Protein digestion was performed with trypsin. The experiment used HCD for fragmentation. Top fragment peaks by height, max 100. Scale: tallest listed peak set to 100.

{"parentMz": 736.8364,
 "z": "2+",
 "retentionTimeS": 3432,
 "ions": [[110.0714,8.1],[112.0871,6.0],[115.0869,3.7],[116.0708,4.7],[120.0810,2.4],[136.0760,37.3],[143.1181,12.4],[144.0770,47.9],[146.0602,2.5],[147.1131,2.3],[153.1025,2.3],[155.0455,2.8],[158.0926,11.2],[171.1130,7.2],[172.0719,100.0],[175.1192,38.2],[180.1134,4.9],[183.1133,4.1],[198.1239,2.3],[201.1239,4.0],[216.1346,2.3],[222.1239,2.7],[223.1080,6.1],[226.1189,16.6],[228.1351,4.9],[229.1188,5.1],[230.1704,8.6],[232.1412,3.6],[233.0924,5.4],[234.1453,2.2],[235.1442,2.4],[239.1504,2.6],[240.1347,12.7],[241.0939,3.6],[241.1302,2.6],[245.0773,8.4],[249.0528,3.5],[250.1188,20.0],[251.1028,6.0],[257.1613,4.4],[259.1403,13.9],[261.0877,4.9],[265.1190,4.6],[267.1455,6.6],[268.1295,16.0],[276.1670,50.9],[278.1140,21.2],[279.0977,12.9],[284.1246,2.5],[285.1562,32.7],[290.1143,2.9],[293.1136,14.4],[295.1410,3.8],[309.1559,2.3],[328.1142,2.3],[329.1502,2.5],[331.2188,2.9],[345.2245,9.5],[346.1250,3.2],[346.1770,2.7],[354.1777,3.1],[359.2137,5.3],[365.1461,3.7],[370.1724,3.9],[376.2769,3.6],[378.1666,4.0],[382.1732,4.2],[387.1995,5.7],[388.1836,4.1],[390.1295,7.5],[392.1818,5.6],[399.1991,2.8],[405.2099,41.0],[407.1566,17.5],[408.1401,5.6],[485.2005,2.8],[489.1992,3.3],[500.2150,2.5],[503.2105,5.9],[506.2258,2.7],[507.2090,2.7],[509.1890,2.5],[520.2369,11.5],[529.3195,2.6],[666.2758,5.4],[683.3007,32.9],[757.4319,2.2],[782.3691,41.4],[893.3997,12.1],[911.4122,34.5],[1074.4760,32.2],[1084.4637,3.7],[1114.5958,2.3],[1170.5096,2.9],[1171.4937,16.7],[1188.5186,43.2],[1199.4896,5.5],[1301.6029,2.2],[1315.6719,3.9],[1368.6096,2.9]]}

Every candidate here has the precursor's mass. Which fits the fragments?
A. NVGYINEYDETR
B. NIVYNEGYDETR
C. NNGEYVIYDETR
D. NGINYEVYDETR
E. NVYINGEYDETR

The answer is D.

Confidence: secure, 99%
Matched peaks: y1 +R = 175.1192; y2 +T = 276.1670; y3 +E = 405.2099; y4 +D = 520.2369; y5 +Y = 683.3007; y6 +V = 782.3691; y7 +E = 911.4122; y8 +Y = 1074.4760; y9 +N = 1188.5186; y10 +I = 1301.6029; b2 +NG = 172.0719; b3 +I = 285.1562; b4 +N = 399.1991; y1-NH3 = 158.0926; y2-NH3 = 259.1403; y3-H2O = 387.1995; y3-NH3 = 388.1836; y4-NH3 = 503.2105; y5-NH3 = 666.2758; y7-H2O = 893.3997; y9-H2O = 1170.5096; y9-NH3 = 1171.4937; b2-NH3 = 155.0455; b3-H2O = 267.1455; b3-NH3 = 268.1295; b4-NH3 = 382.1732; a2 = 144.0770; a3 = 257.1613; internal GI-CO = 143.1181; internal GI = 171.1130; internal EV-CO = 201.1239; internal IN = 228.1351; internal EV = 229.1188; internal DE = 245.0773; internal NY-CO = 250.1188; internal YD-CO = 251.1028; internal YE-CO = 265.1190; internal NY = 278.1140; internal YD = 279.0977; internal YE = 293.1136; internal DET-H2O = 328.1142; internal DET = 346.1250; internal VYD = 378.1666; internal YDE-H2O = 390.1295; internal YEV = 392.1818; internal NYE = 407.1566; internal YDE = 408.1401; internal NYEV = 506.2258; internal EVYD = 507.2090; internal YDET = 509.1890; R-NH3 immonium = 112.0871; Y immonium = 136.0760